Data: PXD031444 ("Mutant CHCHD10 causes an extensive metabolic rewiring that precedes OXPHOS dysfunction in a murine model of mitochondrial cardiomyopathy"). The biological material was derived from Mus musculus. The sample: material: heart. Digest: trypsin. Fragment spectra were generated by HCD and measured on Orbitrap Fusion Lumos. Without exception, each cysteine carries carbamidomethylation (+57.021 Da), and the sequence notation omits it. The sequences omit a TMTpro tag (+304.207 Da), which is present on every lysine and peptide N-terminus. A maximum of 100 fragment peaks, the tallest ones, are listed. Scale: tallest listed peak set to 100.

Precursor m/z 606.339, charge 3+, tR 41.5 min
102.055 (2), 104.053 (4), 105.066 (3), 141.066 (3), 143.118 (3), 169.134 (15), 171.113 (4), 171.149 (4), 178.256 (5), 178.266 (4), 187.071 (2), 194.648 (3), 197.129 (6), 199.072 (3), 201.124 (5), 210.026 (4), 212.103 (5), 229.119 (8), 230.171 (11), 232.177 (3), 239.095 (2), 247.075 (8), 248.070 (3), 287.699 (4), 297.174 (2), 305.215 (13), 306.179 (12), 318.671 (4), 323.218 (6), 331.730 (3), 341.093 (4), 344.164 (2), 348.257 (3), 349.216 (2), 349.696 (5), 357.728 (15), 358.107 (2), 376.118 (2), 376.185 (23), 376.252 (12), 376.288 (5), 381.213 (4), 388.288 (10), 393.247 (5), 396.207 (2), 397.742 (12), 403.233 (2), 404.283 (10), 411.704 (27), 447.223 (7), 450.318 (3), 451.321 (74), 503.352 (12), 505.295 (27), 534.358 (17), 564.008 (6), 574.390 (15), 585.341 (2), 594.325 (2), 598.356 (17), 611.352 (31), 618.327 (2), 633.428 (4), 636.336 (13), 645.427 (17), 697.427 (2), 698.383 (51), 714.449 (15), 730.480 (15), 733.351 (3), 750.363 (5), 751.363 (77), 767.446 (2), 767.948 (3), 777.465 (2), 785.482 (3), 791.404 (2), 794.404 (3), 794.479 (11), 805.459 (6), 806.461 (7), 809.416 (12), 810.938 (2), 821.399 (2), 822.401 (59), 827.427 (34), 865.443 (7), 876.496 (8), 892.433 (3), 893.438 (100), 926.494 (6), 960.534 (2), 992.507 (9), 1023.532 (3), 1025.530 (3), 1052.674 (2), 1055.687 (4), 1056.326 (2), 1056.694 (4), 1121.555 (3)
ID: VVAACAM(ox)PVM(ox)K 99%
Modified residues: oxidation on M7 and oxidation on M10
Protein: NADH-ubiquinone oxidoreductase 75 kDa subunit, mitochondrial (Ndufs1, Q91VD9)
Location: 88-98
Observed mass: 1815.995 Da
Labelled peaks: y1 (451.321) | y2 (598.356) | y3 (697.427) | y3^2 (349.216) | y4 (794.479) | y4^2 (397.742) | b1 (404.283) | b2 (503.352) | b3 (574.390) | b4 (645.427) | b5 (805.459) | b6 (876.496) | b7 (1023.532) | y2-64 (534.358) | y3-64 (633.428) | y4-64 (730.480) | a1 (376.288) | a5 (777.465) | immonium M (104.053) | whole tag (305.215)
Probably co-isolated: AEMDAAVESCK (3+), giving b2 (505.295) | y2 (611.352) | b3 (636.336) | y3 (698.383) | b4 (751.363) | b5 (822.401) | y4 (827.427) | b6 (893.438) | y5 (926.494) | b7 (992.507) | b8 (1121.555)